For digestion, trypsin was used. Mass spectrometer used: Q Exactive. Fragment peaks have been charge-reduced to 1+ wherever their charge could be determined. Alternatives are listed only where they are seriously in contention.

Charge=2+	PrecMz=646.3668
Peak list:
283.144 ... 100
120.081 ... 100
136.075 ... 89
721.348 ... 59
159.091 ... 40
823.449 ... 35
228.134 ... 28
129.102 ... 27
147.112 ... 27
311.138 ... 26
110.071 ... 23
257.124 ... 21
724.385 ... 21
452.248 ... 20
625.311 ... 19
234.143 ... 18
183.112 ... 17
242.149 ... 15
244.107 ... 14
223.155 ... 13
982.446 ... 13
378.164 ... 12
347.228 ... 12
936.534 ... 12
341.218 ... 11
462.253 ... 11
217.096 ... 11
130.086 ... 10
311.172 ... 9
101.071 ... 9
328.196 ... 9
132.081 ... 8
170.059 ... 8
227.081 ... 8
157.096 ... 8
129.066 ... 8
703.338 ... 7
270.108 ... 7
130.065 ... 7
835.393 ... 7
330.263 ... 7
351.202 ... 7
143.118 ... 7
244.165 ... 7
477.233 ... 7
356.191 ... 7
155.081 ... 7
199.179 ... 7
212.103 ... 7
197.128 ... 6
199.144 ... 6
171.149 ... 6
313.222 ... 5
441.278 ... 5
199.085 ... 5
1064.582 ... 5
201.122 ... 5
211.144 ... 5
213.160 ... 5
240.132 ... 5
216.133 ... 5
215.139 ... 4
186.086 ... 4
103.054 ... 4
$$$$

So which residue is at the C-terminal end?
Lysine, written K.

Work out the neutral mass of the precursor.
With 1.00728 as the proton mass, (m/z − 1.00728) × 2 = 1290.719 Da.

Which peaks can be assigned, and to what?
{"a2": 101.071, "b2": 129.066, "y1-H2O": 129.102, "y1-NH3": 130.086, "Imm-Y": 136.075, "y1": 147.112, "y2-H2O": 216.133, "b3": 228.134, "y2": 234.143, "int GAL": 242.149, "a5": 328.196, "int VGAL": 341.218, "y3": 347.228, "b5": 356.191, "int VYD": 378.164, "y4": 462.253, "int VVYD": 477.233, "y5": 625.311, "y6": 724.385, "y7": 823.449, "y8": 936.534, "y10": 1064.582}

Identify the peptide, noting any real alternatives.
GAVGALVVYDISK
Posterior probability: 0.99

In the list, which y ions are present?
y1, y2, y3, y4, y5, y6, y7, y8 and y10.

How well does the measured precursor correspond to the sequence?
The computed m/z is 646.3665; the error is therefore +0.5 ppm.

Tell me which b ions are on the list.
b2, b3 and b5.